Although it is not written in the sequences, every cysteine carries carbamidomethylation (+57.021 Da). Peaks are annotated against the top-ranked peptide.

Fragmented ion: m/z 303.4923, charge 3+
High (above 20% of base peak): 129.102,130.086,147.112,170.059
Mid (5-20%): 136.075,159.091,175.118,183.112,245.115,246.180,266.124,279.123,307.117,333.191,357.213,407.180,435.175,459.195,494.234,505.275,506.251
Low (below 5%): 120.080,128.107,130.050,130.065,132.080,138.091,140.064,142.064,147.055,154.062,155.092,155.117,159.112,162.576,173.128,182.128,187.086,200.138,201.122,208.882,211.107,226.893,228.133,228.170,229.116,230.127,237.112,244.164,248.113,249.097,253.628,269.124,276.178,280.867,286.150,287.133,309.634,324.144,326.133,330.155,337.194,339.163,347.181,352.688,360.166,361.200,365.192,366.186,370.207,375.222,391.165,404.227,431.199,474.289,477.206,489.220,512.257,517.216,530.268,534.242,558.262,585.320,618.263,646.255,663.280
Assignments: 129.102 y1-H2O | 130.086 y1-NH3 | 147.112 y1 | 159.091 immonium W | 162.576 b2++ | 228.170 y2-H2O | 246.180 y2 | 324.144 b2 | 352.688 y6-H2O++ | 357.213 y3-H2O | 375.222 y3 | 407.180 a3 | 435.175 b3 | 474.289 y4 | 477.206 int HQ[Ammonia-loss]VE | 506.251 a4 | 517.216 b4-NH3 | 534.242 b4 | 585.320 y5 | 646.255 b5-NH3 | 663.280 b5
Peptide candidates:
* WHQ[Ammonia-loss]VEVK	75%
* something else	25%
Measured neutral mass: 907.455 Da

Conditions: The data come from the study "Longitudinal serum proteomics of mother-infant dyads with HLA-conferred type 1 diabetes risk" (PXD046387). Sample: Homo sapiens. Recorded for this sample: material: serum; clinical group: HLA-conferred type 1 diabetes risk; time: time of delivery. enzyme=trypsin. The mass spectrometer used was Q Exactive HF, with HCD as the fragmentation method.